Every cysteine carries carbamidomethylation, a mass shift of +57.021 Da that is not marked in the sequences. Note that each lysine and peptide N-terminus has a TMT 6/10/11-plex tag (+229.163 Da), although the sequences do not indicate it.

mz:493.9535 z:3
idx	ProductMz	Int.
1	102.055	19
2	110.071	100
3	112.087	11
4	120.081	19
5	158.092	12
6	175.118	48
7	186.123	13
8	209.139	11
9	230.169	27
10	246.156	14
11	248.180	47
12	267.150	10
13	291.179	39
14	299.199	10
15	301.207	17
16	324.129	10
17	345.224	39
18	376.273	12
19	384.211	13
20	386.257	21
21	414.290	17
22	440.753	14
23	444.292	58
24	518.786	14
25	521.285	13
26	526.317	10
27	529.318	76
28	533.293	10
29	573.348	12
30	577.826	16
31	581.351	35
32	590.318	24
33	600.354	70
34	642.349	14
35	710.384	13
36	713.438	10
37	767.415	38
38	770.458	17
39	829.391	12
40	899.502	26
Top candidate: ALN[+0.9840]ALGEHVVAR
Estimated probability: 0.99
Alternative assignments: none close
PTMs: deamidation on N3; Molecular formula: C62[13C]4H111N18[15N]O19; Precursor mass error: -1.4 ppm; Backbone bonds with an ion: 11 of 11; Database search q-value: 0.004; Organism: Qipengyuania flava; Order not fixed by the main ion series: none
Ion assignments: 102.055 (imm E) | 110.071 (imm H) | 112.087 (imm R-17) | 158.092 (y1-17) | 175.118 (y1) | 230.169 (tag ion) | 246.156 (y2) | 291.179 (y5^2) | 301.207 (b1) | 324.129 (int GEH) | 345.224 (y3) | 384.211 (y7^2) | 414.290 (b2) | 440.753 (y8^2) | 444.292 (y4) | 518.786 (b8^2) | 529.318 (b3) | 581.351 (y5) | 600.354 (b4) | 713.438 (b5) | 767.415 (y7) | 770.458 (b6) | 899.502 (b7)

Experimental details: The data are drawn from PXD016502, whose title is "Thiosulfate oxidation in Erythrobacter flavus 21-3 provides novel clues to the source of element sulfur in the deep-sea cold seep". The origin of the sample is Qipengyuania flava. The sample: strain: 21-3; genome: CP032228; material: cells; genotype: wild type; medium: 2216E marine broth in artificial seawater. The proteins underwent trypsin digestion. Fragmentation: HCD; instrument: Q Exactive Plus.